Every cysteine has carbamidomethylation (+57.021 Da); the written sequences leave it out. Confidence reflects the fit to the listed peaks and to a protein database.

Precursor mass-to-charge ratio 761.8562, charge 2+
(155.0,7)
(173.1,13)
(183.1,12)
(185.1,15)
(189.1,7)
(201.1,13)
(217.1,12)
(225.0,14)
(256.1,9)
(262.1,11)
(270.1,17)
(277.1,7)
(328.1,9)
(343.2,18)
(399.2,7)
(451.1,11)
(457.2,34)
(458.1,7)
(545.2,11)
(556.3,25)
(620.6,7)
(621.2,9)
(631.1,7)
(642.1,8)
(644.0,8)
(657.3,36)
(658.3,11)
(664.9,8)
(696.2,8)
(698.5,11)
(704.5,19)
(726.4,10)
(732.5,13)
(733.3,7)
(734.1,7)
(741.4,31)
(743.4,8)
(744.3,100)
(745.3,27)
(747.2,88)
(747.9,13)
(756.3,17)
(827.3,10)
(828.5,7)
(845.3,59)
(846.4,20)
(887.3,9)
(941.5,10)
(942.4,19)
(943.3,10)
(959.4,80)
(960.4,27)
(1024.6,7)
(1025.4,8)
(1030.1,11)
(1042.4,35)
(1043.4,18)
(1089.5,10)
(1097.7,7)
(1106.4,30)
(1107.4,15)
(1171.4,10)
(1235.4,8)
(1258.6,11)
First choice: LSSEM[+15.9949]NTSTVNSAR[+10.0083] [99%]
Modified residues: oxidation on M5 and a heavy SILAC label on R14 | Molecular formula: C52[13C]6H101N15[15N]4O26S | Monoisotopic mass: 1521.6969 Da | Precursor error: +0.7 ppm | Matched intensity: 56% | Cleavages seen: 12 of 13 | From protein: Lamin-B1 (LMNB1, P20700) | Location: 277-290 | Protein's organism: Homo sapiens | Precursor neutral mass: 1521.698 Da
Peak annotations:
a2: 173.1
b2-H2O: 183.1
y1: 185.1
b2: 201.1
y2: 256.1
b3-H2O: 270.1
y3: 343.2
b4-H2O: 399.2
y4: 457.2
y4 13C: 458.1
y5: 556.3
y6: 657.3
y6 13C: 658.3
y13-H2O++: 696.2
y7: 744.3
y7 13C: 745.3
y8-H2O: 827.3
y8: 845.3
y8 13C: 846.4
y9-NH3: 942.4
y9-NH3 13C: 943.3
y9: 959.4
y9 13C: 960.4
y10-NH3: 1089.5
y10: 1106.4
y10 13C: 1107.4
y11: 1235.4

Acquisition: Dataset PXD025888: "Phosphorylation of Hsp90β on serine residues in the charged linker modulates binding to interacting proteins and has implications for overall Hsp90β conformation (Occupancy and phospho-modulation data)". organism=Homo sapiens. Run on Orbitrap Fusion. Expect fragment mass errors of up to 0.5 m/z.